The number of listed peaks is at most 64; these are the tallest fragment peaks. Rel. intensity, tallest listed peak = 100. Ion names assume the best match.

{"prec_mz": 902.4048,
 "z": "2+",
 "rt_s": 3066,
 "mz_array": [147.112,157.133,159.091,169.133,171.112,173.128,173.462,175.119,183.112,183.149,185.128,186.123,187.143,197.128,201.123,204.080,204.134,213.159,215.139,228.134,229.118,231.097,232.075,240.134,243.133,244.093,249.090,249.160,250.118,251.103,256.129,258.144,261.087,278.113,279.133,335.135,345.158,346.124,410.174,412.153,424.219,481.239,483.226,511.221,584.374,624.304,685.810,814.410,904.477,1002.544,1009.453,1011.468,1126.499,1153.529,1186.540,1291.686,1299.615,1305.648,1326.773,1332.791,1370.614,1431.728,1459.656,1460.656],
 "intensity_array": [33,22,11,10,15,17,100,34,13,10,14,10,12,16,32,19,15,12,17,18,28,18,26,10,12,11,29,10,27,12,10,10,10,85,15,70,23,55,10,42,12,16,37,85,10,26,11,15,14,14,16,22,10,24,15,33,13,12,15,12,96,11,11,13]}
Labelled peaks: 147.112 [y1 +K], 204.134 [y2 +G], 424.219 [y4 +GY], 481.239 [y5 +G], 814.410 [y8 +GYL], 1186.540 [y11 +ENE], 1299.615 [y12 +L], 1459.656 [y13 +C[Carbamidomethyl]], 232.075 [b2 +C[Carbamidomethyl]A], 345.158 [b3 +L], 186.123 [y2-H2O], 204.080 [a2], 1460.656 [y13 iso1]
Best hit: C[Carbamidomethyl]ALC[Carbamidomethyl]LENEGYLGGYGK [highly likely]
Modifications: carbamidomethylation on C1 and carbamidomethylation on C4
Elemental formula: C77H118N20O26S2
Calculated monoisotopic mass: 1802.7968 Da
Error: -0.9 ppm
Explained intensity: 15%
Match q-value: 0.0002
Measured neutral mass: 1802.795 Da

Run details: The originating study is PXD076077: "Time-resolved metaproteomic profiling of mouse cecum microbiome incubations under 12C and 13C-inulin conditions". enzyme=trypsin. MS/MS on Orbitrap Fusion, fragmentation by HCD.